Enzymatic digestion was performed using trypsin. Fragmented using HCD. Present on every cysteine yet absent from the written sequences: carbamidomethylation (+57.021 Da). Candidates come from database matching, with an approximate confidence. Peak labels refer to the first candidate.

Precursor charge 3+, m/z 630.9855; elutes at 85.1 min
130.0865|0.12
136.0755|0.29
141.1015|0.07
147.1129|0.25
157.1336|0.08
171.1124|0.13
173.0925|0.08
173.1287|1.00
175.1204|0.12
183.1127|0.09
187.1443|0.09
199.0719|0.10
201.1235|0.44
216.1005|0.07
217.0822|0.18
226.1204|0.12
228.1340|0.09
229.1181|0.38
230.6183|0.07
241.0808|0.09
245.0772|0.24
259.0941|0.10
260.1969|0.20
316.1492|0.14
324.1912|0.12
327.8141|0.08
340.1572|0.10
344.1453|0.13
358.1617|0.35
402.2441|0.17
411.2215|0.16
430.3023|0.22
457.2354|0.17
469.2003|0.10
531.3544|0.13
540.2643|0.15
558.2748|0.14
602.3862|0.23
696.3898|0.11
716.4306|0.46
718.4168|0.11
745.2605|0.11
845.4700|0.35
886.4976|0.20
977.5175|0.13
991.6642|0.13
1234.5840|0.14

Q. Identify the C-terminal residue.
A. K, lysine.

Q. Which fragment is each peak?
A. 147.11 -> y1; 260.20 -> y2; 430.30 -> y4; 531.35 -> y5; 602.39 -> y6; 716.43 -> y7; 845.47 -> y8; 201.12 -> b2; 558.27 -> b5; 130.09 -> y1-NH3; 183.11 -> b2-H2O; 411.22 -> b4-H2O; 540.26 -> b5-H2O; 173.13 -> a2; 171.11 -> AV internal; 173.09 -> AT internal; 217.08 -> DE-CO internal; 229.12 -> ID internal; 241.08 -> EE-H2O internal; 245.08 -> DE internal; 259.09 -> EE internal; 344.15 -> DEV internal; 358.16 -> IDE internal

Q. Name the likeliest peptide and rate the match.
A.
* SIIDEVEEMENATAVLK - very strong

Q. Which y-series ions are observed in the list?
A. y1, y2, y4, y5, y6, y7 and y8.

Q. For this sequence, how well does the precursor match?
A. Calculated m/z: 630.9837; error: +2.9 ppm.